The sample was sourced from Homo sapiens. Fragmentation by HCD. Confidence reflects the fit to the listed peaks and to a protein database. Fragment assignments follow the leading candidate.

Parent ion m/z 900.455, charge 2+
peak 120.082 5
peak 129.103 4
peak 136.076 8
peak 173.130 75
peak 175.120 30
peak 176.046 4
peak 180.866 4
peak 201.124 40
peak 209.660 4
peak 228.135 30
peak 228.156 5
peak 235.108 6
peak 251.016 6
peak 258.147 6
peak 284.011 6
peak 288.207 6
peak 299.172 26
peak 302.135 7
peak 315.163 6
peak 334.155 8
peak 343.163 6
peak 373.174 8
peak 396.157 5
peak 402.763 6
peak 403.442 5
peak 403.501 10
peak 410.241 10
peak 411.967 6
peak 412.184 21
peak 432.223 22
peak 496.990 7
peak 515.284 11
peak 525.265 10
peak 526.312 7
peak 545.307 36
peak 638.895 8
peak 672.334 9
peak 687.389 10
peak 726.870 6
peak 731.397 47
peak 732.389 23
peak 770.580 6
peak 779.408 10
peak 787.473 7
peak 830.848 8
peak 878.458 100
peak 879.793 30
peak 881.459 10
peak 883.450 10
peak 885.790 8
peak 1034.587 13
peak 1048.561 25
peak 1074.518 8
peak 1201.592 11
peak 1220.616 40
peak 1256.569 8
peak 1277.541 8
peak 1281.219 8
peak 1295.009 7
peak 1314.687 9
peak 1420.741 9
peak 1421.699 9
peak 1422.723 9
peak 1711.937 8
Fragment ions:
878.46 → y6
731.40 → y5
1220.62 → y10
545.31 → y4
175.12 → y1
1048.56 → y8
432.22 → y3
1420.74 → y12
373.17 → int SLGD
258.15 → int SLG
343.16 → int LGDG
120.08 → immonium F
First choice: [Carbamyl]-AHKSLGDGIFWIQER
Confidence: probable, 90%
Other candidates: n/a
Elemental formula: C81H122N24O23
Theoretical neutral mass: 1798.9115 Da
Intensity explained: 36%
Source protein: Acyl-coenzyme A thioesterase MBLAC2 (MBLAC2, Q68D91)
Position in protein: 8-22
Protein's organism: Homo sapiens